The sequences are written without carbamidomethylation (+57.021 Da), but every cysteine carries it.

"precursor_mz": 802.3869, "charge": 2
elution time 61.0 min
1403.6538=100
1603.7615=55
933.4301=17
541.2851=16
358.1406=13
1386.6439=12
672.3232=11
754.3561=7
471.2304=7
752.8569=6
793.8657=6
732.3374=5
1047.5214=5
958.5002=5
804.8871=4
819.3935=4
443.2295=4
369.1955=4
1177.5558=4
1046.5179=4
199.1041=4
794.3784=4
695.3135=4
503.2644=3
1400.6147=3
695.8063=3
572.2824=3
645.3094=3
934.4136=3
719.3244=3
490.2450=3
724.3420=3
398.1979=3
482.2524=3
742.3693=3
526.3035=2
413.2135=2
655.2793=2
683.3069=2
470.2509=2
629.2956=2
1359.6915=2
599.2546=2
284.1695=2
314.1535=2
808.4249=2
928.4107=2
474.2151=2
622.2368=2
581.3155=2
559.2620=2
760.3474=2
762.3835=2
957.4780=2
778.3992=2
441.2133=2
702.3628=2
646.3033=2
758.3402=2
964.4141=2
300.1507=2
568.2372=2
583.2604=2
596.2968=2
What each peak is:
358.1406	int(PEM)
369.1955	y3
470.2509	y4
541.2851	y5
672.3232	y6
732.3374	int(PEMINF)
752.8569	y13²⁺
793.8657	precursor-NH3²⁺
819.3935	y7
933.4301	y8
1046.5179	y9
1047.5214	y9 iso1
1177.5558	y10
1386.6439	y12-NH3
1403.6538	y12
1603.7615	precursor
Rank 1: VTPEMINFMATHGR
Assignment confidence: confident, 99%
Formula: C69H110N20O20S2; Theoretical neutral mass: 1602.7647 Da; Error: -3.4 ppm; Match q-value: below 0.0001; Species: Flavobacterium johnsoniae; Order not shown by the fragments: P3-E4, H12-R14

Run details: Biological source: Flavobacterium johnsoniae. The sample: medium: CYE medium. Enzymatic digestion was performed using trypsin. Analysis was carried out on timsTOF Pro.